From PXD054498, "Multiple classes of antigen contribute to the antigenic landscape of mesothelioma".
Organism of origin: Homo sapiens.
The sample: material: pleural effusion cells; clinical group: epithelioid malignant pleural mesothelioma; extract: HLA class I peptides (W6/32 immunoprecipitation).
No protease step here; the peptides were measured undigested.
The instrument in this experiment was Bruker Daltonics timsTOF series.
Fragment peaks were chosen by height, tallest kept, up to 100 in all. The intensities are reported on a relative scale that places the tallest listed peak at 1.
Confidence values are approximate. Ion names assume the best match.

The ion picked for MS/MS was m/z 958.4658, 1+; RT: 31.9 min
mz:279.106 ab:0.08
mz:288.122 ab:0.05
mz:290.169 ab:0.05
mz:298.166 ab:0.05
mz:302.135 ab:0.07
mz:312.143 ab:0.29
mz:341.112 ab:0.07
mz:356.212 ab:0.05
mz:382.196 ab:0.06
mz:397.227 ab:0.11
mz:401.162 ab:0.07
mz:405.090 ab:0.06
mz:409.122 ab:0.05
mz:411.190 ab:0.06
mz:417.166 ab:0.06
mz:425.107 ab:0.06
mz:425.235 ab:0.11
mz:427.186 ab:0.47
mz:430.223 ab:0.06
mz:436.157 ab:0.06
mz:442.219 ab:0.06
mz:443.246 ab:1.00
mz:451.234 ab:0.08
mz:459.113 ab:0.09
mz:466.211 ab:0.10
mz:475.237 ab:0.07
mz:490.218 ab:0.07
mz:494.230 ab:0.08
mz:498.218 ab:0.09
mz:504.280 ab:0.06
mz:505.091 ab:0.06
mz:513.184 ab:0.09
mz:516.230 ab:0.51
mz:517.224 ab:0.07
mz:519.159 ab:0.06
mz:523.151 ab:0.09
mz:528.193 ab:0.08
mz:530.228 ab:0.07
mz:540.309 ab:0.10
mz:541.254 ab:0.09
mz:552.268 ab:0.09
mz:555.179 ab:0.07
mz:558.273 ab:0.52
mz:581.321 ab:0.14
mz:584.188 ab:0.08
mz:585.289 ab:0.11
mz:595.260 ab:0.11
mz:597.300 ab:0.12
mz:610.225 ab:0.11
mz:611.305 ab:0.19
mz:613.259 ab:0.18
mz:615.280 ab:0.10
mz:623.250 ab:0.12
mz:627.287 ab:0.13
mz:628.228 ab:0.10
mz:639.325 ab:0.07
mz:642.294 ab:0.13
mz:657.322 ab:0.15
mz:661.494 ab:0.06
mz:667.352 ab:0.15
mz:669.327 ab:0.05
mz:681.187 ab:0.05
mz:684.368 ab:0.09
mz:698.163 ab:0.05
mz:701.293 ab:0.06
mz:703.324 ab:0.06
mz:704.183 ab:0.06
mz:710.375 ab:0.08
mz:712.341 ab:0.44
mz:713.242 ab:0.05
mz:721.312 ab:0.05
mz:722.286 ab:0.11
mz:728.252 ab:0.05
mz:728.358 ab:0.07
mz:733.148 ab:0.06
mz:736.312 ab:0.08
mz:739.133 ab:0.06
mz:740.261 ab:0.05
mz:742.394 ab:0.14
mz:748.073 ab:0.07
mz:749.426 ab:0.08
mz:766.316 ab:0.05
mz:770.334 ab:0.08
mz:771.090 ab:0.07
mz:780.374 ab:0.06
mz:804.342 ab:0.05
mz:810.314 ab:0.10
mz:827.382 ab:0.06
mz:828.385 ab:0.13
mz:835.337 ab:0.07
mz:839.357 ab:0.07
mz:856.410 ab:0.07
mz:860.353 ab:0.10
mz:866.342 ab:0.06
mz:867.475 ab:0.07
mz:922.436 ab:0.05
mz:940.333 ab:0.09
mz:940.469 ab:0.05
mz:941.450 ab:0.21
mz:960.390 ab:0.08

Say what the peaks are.
302.135 b3
425.235 y4-H2O
443.246 y4
498.218 b5-H2O
516.230 b5
558.273 y5
585.289 a6
595.260 b6-H2O
613.259 b6
639.325 y6-H2O
657.322 y6
710.375 y7-H2O
712.341 b7
728.358 y7
827.382 b8
940.469 precursor-H2O
941.450 precursor-NH3

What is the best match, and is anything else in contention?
{"TEAVDPVDL": 0.99}

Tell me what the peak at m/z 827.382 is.
m/z 827.382 = b8; the first 8 residues (TEAVDPVD), charge 1+.